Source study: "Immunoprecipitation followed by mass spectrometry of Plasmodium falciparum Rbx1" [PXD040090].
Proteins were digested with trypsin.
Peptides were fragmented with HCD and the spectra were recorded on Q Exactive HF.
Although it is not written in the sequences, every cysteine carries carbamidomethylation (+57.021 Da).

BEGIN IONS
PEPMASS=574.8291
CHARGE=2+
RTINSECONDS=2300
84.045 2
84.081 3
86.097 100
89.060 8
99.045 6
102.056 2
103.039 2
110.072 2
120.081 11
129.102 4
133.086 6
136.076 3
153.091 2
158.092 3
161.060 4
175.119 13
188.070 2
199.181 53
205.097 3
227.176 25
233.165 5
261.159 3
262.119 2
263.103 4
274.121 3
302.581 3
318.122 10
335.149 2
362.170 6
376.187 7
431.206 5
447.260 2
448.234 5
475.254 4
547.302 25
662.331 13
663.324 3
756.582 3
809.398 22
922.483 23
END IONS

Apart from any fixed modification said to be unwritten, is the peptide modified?
Nope.

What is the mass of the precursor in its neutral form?
1147.644 Da; that is (m/z − 1.00728) times 2.

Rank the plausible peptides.
IIIFDVLCR
How sure: secure

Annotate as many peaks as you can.
86.097 [L/I immonium]; 120.081 [F immonium]; 158.092 [y(1)-NH3]; 175.119 [y(1)]; 199.181 [a(2)]; 227.176 [b(2)]; 233.165 [internal IF-CO]; 261.159 [internal IF]; 263.103 [internal FD]; 274.121 [internal LC]; 318.122 [y(2)-NH3]; 335.149 [y(2)]; 362.170 [internal FDV]; 376.187 [internal IFD]; 431.206 [y(3)-NH3]; 448.234 [y(3)]; 475.254 [internal IFDV]; 547.302 [y(4)]; 662.331 [y(5)]; 809.398 [y(6)]; 922.483 [y(7)]